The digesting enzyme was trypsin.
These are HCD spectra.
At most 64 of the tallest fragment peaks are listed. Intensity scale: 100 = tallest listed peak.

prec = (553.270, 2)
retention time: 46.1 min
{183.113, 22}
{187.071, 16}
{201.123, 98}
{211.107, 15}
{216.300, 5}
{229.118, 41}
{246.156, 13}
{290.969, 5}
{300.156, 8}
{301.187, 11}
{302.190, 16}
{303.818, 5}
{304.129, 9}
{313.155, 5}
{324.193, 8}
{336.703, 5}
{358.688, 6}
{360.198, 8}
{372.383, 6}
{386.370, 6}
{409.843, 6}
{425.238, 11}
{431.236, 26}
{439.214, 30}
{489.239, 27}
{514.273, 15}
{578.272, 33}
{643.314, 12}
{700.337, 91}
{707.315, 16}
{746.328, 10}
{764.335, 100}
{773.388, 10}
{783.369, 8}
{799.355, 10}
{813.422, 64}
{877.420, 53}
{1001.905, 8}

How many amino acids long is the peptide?
Peptide length = 10 residues.

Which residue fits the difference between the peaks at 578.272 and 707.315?
The residue matching the gap of 129.043 is glutamate (E), residue mass 129.043.

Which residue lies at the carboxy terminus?
R = arginine.

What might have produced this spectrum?
EVLGEM(+15.99)ANAR
Assignment confidence: 0.99
Could also be: -

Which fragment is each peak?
{"y(2)": 246.16, "y(3)": 360.20, "y(4)": 431.24, "y(5)": 578.27, "y(6)": 707.32, "y(7)": 764.34, "y(8)": 877.42, "y(8)^2+": 439.21, "b(2)": 229.12, "y(5)-64": 514.27, "y(6)-64": 643.31, "y(7)-64": 700.34, "y(8)-64": 813.42, "b(2)-18": 211.11, "b(3)-18": 324.19, "a(2)": 201.12, "int(GE)": 187.07, "int(LGE)": 300.16}